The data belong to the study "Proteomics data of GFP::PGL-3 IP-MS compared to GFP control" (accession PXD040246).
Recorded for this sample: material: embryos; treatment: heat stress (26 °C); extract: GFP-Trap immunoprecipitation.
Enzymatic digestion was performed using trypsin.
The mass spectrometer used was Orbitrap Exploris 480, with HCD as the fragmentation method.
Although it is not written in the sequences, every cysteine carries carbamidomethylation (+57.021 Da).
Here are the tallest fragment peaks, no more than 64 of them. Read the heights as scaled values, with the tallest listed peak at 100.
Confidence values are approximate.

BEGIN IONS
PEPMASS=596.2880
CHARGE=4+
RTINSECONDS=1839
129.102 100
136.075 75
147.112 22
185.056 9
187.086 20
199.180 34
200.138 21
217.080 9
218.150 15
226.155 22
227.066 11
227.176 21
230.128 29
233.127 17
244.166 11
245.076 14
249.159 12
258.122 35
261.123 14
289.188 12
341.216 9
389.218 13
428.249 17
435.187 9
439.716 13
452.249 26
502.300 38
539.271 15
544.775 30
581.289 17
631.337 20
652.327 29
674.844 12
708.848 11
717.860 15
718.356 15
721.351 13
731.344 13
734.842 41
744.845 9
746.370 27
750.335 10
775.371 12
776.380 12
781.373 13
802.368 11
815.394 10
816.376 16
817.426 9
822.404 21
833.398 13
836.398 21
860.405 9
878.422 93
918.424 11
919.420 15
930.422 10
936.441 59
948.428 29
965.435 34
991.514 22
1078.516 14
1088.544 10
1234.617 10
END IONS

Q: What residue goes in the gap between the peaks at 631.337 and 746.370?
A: A difference of 115.033 is observed; it matches aspartate (D), residue mass 115.027.

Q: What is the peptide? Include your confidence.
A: KPYIEDSDEDAKLPEAEYAAK, probability 99%

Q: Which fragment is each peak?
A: 147.112 = y1, 218.150 = y2, 289.188 = y3, 452.249 = y4, 581.289 = y5, 652.327 = y6, 781.373 = y7, 878.422 = y8, 439.716 = y8^2+, 991.514 = y9, 717.860 = y13^2+, 775.371 = y14^2+, 226.155 = b2, 389.218 = b3, 502.300 = b4, 631.337 = b5, 746.370 = b6, 833.398 = b7, 948.428 = b8, 129.102 = y1-H2O, 200.138 = y2-H2O, 860.405 = y8-H2O, 708.848 = y13-H2O^2+, 815.394 = b7-H2O, 816.376 = b7-NH3, 930.422 = b8-H2O, 217.080 = int. ED-CO, 227.066 = int. ED-H2O, 233.127 = int. PY-CO, 245.076 = int. ED, 261.123 = int. PY, 428.249 = int. DAKL, 435.187 = int. AEYA, 136.075 = imm Y, 718.356 = y13^2+ M+1

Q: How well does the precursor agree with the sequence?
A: The calculated value is m/z 596.2891, and the resulting error is -1.9 ppm.

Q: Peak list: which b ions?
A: b2, b3, b4, b5, b6, b7 and b8.

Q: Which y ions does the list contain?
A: y1, y2, y3, y4, y5, y6, y7, y8, y9, y13 and y14.

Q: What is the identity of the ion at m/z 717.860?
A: Peak at m/z 717.860, assigned y13^2+: the last 13 residues (EDAKLPEAEYAAK), charge 2+.